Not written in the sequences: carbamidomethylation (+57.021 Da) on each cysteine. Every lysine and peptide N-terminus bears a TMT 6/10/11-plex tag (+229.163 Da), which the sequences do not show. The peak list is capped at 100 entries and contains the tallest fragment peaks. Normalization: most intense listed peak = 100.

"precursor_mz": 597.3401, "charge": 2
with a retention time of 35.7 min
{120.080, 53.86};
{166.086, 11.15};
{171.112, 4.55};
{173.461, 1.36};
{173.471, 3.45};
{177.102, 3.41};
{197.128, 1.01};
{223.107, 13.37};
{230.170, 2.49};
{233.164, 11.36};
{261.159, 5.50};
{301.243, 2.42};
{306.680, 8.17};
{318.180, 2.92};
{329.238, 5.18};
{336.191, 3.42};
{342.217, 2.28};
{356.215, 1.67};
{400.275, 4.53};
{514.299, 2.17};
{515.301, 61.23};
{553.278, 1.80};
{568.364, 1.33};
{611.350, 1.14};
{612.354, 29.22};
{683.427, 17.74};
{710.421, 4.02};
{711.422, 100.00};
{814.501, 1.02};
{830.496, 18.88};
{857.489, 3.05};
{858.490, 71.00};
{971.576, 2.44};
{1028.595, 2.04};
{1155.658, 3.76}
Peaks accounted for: 166.086 is y_1, 223.107 is y_2, 336.191 is y_3, 329.238 is b_1, 400.275 is b_2, 515.301 is b_3, 612.354 is b_4, 711.422 is b_5, 858.490 is b_6, 971.576 is b_7, 1028.595 is b_8, 318.180 is y_3-H2O, 301.243 is a_1, 683.427 is a_5, 830.496 is a_6, 171.112 is int IG, 197.128 is int PV, 233.164 is int FI-CO, 261.159 is int FI, 514.299 is int PVFIG, 120.080 is immonium F, 230.170 is tag ion
Ranked matches:
  VADPVFIGF | 0.99
Modified residues: only the fixed ones; Molecular formula: C56[13C]4H89N10[15N]O14; Mass error: -3.2 ppm; Bonds covered: 8 of 8; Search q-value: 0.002; Species: Chaetomium thermophilum

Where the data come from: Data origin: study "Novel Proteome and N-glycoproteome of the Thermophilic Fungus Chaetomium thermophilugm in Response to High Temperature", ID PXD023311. Species: Thermochaetoides thermophila. Sample conditions: strain: CGMCC 3.17990; material: mycelium; medium: CCM medium; time: 3 days growth; temperature: 30, 50 and 55 °C mixed in one TMT set; fraction: 5. The enzyme used for digestion was trypsin. MS instrument: Q Exactive Plus | fragmentation: HCD.